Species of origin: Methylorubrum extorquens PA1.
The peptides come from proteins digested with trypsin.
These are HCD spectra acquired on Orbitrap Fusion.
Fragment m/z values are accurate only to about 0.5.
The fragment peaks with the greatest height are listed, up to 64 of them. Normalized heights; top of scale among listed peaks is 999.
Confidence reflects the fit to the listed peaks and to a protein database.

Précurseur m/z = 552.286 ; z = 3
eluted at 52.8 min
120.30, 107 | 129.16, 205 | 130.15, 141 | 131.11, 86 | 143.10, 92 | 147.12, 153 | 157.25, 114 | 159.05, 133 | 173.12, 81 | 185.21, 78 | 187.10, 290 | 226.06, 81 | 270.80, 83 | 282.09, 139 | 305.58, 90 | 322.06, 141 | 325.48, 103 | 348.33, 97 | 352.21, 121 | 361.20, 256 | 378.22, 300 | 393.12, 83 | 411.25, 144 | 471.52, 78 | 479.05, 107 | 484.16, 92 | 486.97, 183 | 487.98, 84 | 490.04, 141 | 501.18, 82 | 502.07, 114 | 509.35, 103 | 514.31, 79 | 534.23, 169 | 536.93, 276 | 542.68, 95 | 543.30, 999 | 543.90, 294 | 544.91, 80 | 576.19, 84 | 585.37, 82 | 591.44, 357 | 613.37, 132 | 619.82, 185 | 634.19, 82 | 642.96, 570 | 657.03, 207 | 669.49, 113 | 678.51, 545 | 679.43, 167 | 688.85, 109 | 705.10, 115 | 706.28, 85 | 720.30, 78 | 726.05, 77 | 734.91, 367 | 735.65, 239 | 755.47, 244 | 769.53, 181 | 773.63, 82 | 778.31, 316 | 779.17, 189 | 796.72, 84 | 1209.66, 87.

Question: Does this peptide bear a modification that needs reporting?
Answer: No.

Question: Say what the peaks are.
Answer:
y1	147.12
y3	361.20
y6	720.30
y11^2	642.96
y12^2	678.51
y13^2	734.91
y14^2	778.31
b2	187.10
y1-H2O	129.16
y13-H2O^2	726.05
b3-H2O	282.09
a2	159.05
immonium F	120.30

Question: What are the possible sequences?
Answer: VSLAGTSYRPFDVDK
Certainty: 99%

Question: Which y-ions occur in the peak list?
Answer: y1, y3, y6, y11, y12, y13 and y14.

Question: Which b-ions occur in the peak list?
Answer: b2.

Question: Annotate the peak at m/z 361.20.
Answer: Assignment for m/z 361.20: y3, i.e. the last 3 residues (VDK), charge 1+.